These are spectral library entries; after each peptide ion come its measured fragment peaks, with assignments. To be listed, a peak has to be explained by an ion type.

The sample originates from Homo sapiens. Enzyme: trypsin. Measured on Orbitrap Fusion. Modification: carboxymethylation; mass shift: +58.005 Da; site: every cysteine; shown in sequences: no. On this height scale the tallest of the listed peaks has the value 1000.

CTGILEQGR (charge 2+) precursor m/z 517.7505
772.436 -> 766 y(7); 715.415 -> 115 y(6); 602.330 -> 1000 y(5); 489.244 -> 409 y(4); 360.201 -> 177 y(3)
320.092 -> 249 b(3); 302.081 -> 210 b(3)-H2O; 263.070 -> 122 b(2); 245.059 -> 115 b(2)-H2O; 235.075 -> 279 a(2)
175.119 -> 177 y(1); 134.027 -> 116 a(1)
Chance of being right: 99%

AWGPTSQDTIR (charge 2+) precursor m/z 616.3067
974.494 -> 1000 y(9); 917.473 -> 231 y(8); 820.418 -> 209 y(7); 719.373 -> 323 y(6); 632.341 -> 95 y(5)
504.280 -> 115 y(4); 487.751 -> 65 y(9) 2+; 478.746 -> 90 y(9)-H2O 2+; 459.241 -> 217 y(8) 2+; 401.709 -> 66 y(7)-H2O 2+
389.254 -> 72 y(3); 258.124 -> 187 b(2); 230.129 -> 242 a(2); 175.119 -> 197 y(1); 155.081 -> 93 int GP
Chance of being right: 99%

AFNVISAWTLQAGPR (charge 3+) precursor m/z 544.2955
1086.579 -> 123 y(10); 999.550 -> 66 y(9); 928.496 -> 172 y(8); 742.426 -> 1000 y(7); 641.376 -> 292 y(6)
528.291 -> 605 y(5); 511.267 -> 137 y(5)-NH3; 432.227 -> 131 b(4); 404.231 -> 138 a(4); 400.232 -> 385 y(4)
333.156 -> 189 b(3); 329.195 -> 275 y(3); 327.206 -> 78 int NVI; 219.113 -> 137 b(2); 214.119 -> 101 int NV
191.118 -> 376 a(2); 186.124 -> 150 int NV-CO; 175.118 -> 96 y(1); 159.092 -> 423 imm(W); 120.081 -> 344 imm(F)
Chance of being right: 99%

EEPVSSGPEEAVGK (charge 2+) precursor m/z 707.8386
1156.590 -> 86 y(12); 1059.527 -> 103 y(11); 960.468 -> 712 y(10); 873.435 -> 215 y(9); 786.405 -> 234 y(8)
729.383 -> 148 y(7); 578.798 -> 114 y(12) 2+; 503.289 -> 163 y(5); 374.246 -> 116 y(4); 356.146 -> 166 b(3)
338.138 -> 150 b(3)-H2O; 303.206 -> 143 y(3); 284.161 -> 131 int PVS; 266.152 -> 73 int PVS-H2O; 259.094 -> 188 b(2)
241.084 -> 68 b(2)-H2O; 231.099 -> 184 a(2); 204.135 -> 295 y(2); 201.087 -> 67 int EA; 197.131 -> 353 int PV
169.135 -> 1000 int PV-CO
Chance of being right: 99%